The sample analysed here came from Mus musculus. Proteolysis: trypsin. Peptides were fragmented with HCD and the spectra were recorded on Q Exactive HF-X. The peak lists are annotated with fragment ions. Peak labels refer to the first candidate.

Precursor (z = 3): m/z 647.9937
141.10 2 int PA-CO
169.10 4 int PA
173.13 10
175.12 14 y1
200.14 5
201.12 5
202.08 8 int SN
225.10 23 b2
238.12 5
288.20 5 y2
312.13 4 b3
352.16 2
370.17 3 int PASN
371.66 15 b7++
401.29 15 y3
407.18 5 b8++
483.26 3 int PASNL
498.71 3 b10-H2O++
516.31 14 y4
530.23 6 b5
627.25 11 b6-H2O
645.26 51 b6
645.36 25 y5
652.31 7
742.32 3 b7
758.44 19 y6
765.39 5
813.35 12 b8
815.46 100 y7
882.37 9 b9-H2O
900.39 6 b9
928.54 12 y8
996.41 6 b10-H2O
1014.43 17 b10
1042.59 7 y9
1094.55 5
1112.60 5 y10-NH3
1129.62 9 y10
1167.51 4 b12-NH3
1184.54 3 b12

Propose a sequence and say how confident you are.
SHSFADPASNLGLEDIIR
Conf.: near certain
Next best: none found

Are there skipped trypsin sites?
The peptide contains none.

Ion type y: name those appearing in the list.
y1, y2, y3, y4, y5, y6, y7, y8, y9 and y10.

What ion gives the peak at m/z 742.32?
The ion observed at m/z 742.32 is b7. It represents the first 7 residues (SHSFADP), charge 1+.